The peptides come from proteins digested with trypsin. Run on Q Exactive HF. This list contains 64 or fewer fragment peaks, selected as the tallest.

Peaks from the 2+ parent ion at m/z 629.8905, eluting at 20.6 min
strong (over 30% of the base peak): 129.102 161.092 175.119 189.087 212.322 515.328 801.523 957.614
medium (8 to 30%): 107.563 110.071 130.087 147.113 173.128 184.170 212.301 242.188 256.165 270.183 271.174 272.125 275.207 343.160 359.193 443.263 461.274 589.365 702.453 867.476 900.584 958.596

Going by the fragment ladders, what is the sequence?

The uncharged mass of the precursor at m/z 629.8905 (2+) is 1257.766 Da.

y series (read from the C-terminus; start 19.018, water plus a proton):
y1 147.113: +128.095 = K
y2 275.207: +128.094 = K
y 461.274: +186.067 = a gap that may be W, or A + D, or E + G (this step gives no order)
y 589.365: +128.091 = K
y 702.453: +113.088 = L/I
y 801.523: +99.070 = V
y 900.584: +99.061 = V
y 957.614: +57.030 = G
Between the last y ion and the whole peptide (MH+): 301.16 = unidentified residues

b ladder (N-terminus first), start = proton (1.007):
b2 189.087: +188.080 = a gap that may be G + M, or S + T (this step gives no order)
b4 359.193: +170.106 = a gap that may be A + V, or G + L/I (this step gives no order)

b 189.087 plus y 957.614 differs from the neutral mass plus two protons by 113.08 = L/I

Putting the steps together: <188.080>LGVVLK<186.067>KK. This is not a full sequence. Leu and Ile weigh the same, so both are written L.

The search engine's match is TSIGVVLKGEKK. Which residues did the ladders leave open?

The gap of 188.080 is TS, calculated 188.080.
The gap of 186.067 is GE, calculated 186.064.
Its calculated mass is 1257.766 Da, and the precursor gives 1257.766.

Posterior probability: 99%
Fragment ions:
y1 +K	147.113
y2 +K	275.207
y4 +GE	461.274
y5 +K	589.365
y6 +L	702.453
y7 +V	801.523
y8 +V	900.584
y9 +G	957.614
b2 +TS	189.087
b4 +IG	359.193
y1-H2O	129.102
y1-NH3	130.087
y4-H2O	443.263
a2	161.092
internal LK	242.188
internal GVV	256.165
internal IGV	270.183